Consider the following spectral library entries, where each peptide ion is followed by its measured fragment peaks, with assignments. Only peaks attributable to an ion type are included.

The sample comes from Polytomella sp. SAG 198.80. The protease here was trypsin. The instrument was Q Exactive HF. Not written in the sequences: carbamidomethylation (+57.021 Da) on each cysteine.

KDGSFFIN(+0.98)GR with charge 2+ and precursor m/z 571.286
(175.12,2%)(y1) (226.12,2%)(b2-H2O) (227.10,1%)(b2-NH3) (232.14,25%)(y2) (244.13,2%)(b2)
(330.14,3%)(y3-NH3) (347.17,15%)(y3) (370.17,1%)(b4-H2O) (407.15,1%)(internal-DGSF) (443.22,1%)(y4-NH3)
(460.25,8%)(y4) (517.23,2%)(b5-H2O) (607.32,16%)(y5) (682.32,2%)(b6) (754.39,16%)(y6)
(841.41,8%)(y7) (880.42,5%)(y8-H2O) (898.44,63%)(y8) (995.45,7%)(y9-H2O) (1013.47,100%)(y9)
P(correct): 98%

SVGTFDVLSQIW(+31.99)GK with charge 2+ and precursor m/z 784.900
(120.08,8%)(immonium F) (129.10,4%)(y1-H2O) (147.11,3%)(y1) (159.11,18%)(a2) (187.11,8%)(b2)
(204.13,2%)(y2) (213.16,1%)(internal-VL) (216.10,5%)(internal-SQ) (242.15,3%)(internal-QI) (244.13,5%)(b3)
(263.10,4%)(internal-FD) (311.17,3%)(internal-LSQ-H2O) (327.17,7%)(b4-H2O) (329.18,4%)(internal-LSQ) (345.18,5%)(b4)
(362.17,6%)(internal-FDV) (364.15,4%)(internal-TFD) (405.18,8%)(y3-NH3) (422.20,26%)(y3) (492.25,4%)(b5)
(535.29,27%)(y4) (646.32,16%)(y5-NH3) (663.34,14%)(y5) (732.36,26%)(y6-H2O) (750.37,100%)(y6)
(863.46,98%)(y7) (962.51,35%)(y8) (1077.55,74%)(y9) (1224.62,36%)(y10) (1365.68,34%)(b12)
(1382.69,53%)(y12)
P(correct): 90%